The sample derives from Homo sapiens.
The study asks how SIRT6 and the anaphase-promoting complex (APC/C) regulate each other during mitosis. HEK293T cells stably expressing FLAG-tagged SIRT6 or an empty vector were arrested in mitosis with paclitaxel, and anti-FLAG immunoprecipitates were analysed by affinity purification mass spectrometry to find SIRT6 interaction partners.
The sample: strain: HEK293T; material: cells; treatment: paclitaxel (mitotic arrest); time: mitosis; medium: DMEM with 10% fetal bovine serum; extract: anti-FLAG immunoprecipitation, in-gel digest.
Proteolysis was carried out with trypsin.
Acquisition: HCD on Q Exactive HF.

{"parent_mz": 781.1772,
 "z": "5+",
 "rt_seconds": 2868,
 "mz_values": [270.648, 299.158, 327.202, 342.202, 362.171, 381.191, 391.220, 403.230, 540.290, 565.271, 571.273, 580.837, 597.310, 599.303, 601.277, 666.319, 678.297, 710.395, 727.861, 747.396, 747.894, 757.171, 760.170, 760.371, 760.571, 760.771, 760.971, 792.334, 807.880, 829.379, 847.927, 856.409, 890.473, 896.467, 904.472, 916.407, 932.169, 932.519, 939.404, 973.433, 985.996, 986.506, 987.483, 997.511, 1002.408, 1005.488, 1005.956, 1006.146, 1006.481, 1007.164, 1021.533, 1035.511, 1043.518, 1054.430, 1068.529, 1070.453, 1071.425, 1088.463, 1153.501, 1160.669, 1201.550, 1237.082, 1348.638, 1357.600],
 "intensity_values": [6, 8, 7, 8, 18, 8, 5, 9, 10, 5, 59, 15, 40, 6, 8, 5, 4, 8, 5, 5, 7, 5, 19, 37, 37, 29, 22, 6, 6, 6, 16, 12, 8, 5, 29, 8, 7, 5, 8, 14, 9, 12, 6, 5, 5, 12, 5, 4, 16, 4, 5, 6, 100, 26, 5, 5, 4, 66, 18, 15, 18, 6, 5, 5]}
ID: [+57.0215]-RVLEC[+57.0215]LASGIVMPDGSGIYDPC[+57.0215]EKEATDAIGHLDR
Probability: 0.30
Close rivals: none close
Precursor neutral mass: 3900.850 Da
Fragment annotation:
y4(2+): 270.648
y5(2+): 299.158
internal VLE: 342.202
y7(2+): 391.220
y3: 403.230
y4: 540.290
y15(3+): 571.273
y5: 597.310
y11(2+): 599.303
y6: 710.395
y13(2+): 727.861
y14(2+): 807.880
y15(2+): 856.409
y8: 896.467
b8: 986.506
y9: 997.511
b9: 1043.518
y10: 1068.529